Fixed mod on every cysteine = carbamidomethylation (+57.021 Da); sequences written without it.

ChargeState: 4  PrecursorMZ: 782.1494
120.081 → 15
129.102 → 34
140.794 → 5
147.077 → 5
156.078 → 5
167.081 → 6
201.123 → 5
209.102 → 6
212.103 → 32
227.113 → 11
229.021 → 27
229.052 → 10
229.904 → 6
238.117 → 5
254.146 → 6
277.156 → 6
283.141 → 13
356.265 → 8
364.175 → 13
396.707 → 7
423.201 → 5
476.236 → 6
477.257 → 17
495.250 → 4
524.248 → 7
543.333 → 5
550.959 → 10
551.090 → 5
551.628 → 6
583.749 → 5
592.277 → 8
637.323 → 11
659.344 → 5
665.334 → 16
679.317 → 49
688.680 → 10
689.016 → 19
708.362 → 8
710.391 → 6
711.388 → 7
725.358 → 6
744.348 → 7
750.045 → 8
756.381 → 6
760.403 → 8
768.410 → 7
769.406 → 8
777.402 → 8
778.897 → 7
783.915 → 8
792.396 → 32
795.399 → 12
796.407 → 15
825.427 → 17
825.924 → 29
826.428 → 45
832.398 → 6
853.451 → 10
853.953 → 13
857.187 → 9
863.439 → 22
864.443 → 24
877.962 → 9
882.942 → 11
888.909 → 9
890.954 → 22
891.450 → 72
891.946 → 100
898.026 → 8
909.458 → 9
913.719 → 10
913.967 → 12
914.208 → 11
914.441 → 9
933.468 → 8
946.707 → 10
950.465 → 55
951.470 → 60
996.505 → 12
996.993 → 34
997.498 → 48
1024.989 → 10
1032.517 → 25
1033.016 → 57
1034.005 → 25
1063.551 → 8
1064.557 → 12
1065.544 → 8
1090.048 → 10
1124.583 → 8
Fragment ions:
| m/z | ion |
|---|---|
| 156.078 | y1 +H |
| 227.113 | y2 +A |
| 364.175 | y3 +H |
| 477.257 | y4 +L |
| 592.277 | y5 +D |
| 679.317 | y6 +S |
| 792.396 | y7 +L |
| 396.707 | y7²⁺ |
| 863.439 | y8 +A |
| 950.465 | y9 +S |
| 1063.551 | y10 +L |
| 129.102 | b2²⁺ +KK |
| 356.265 | b3 +V |
| 710.391 | b14²⁺ |
| 825.427 | b16²⁺ +DD |
| 890.954 | b17²⁺ +M |
| 996.505 | b19²⁺ +PN |
| 209.102 | y2-H2O |
| 283.141 | PNA internal |
| 423.201 | AHVD internal |
| 825.924 | b16²⁺ iso1 |
| 826.428 | b16²⁺ iso2 |
| 864.443 | y8 iso1 |
| 951.470 | y9 iso1 |
Putative IDs:
  KKVADALTN(deam)AVAHVDDMPNALSALSDLHAH 85%
Mods: deamidation on N9
Elemental formula: C134H217N39O45S
Precursor mass error: +2.3 ppm
Explained intensity: 36%
Bond coverage: 16 of 29
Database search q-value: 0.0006
Order not fixed by the main ion series: A4-V14, P18-N19

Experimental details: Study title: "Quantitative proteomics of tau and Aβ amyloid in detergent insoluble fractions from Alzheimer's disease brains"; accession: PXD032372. The sample was sourced from Homo sapiens. Conditions of this sample: material: frontal cortex; clinical group: Alzheimer's disease. The peptides come from proteins digested with Lys-N. Note that the data were acquired on Orbitrap Eclipse with HCD fragmentation.